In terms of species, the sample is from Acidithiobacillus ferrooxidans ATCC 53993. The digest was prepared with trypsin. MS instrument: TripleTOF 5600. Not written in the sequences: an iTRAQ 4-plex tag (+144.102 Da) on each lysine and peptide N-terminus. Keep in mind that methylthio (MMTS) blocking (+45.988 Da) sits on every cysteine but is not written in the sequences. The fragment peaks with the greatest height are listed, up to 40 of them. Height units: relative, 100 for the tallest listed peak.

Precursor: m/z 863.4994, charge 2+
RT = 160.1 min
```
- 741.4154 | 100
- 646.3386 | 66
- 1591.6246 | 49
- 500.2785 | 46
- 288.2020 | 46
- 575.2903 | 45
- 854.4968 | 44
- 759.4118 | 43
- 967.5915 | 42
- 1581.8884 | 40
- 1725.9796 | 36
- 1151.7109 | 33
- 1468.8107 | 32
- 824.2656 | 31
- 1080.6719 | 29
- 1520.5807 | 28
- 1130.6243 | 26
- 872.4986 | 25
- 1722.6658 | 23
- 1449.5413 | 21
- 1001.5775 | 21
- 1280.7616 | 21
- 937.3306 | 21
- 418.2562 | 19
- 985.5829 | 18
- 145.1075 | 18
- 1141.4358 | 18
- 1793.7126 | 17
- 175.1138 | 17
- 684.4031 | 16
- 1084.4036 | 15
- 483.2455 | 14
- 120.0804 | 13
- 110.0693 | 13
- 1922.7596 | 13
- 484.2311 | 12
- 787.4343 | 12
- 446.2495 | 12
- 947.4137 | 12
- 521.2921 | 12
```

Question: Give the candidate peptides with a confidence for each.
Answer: LGMEAIIIPQLDIR
Conf.: 99%

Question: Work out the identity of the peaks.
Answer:
  145.1075 whole tag
  288.2020 y2
  418.2562 a3
  446.2495 b3
  575.2903 b4
  646.3386 b5
  741.4154 y6
  759.4118 b6
  854.4968 y7
  872.4986 b7
  967.5915 y8
  985.5829 b8
  1080.6719 y9
  1151.7109 y10
  1280.7616 y11
  1468.8107 y13

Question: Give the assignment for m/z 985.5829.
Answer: Peak at m/z 985.5829, assigned b8: the first 8 residues (LGMEAIII), charge 1+.

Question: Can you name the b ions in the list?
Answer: b3, b4, b5, b6, b7 and b8.

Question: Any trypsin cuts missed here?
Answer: No site was missed.